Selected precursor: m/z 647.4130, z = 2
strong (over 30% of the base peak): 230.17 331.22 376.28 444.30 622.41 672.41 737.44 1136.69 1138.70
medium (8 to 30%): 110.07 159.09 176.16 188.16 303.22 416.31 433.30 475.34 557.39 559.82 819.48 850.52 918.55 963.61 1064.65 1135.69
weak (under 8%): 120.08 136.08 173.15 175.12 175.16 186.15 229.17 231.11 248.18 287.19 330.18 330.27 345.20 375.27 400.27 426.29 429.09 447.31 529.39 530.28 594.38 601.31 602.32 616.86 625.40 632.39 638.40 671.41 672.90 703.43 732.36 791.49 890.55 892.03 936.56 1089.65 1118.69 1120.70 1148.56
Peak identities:
| m/z | ion |
|---|---|
| 376.28 | y1 +K(tmt) |
| 475.34 | y2 +V |
| 622.41 | y3 +F |
| 737.44 | y4 +D |
| 850.52 | y5 +I |
| 963.61 | y6 +L |
| 331.22 | b1 +(tmt)-T |
| 444.30 | b2 +L |
| 557.39 | b3 +I |
| 672.41 | b4 +D |
| 819.48 | b5 +F |
| 918.55 | b6 +V |
| 426.29 | b2-H2O |
| 303.22 | a1 |
| 416.31 | a2 |
| 529.39 | a3 |
| 791.49 | a5 |
| 638.40 | prec-H2O 2+ |
| 120.08 | immonium F |
| 230.17 | tag ion |
Likeliest peptide: (tmt)-TLIDFVK(tmt)
How sure: secure, 99%
Calculated monoisotopic mass: 1292.8110 Da
Error: +0.4 ppm
Intensity explained: 64%
Bond coverage: 6 of 6
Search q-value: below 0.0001
From protein: Secretogranin-3 (Scg3, P47868)
Measured neutral mass: 1292.811 Da
Residues the ladder does not order: none

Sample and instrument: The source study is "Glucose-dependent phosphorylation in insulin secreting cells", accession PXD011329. Sample: Rattus norvegicus. Sample conditions: strain: INS-1E; material: cell lysate; medium: Krebs-Ringer bicarbonate HEPES buffer; multiplexed conditions: high glucose 16.7 mM and low glucose 2.5 mM at 5, 30 and 60 min. The proteins underwent trypsin digestion. The spectra were recorded on LTQ Orbitrap Elite.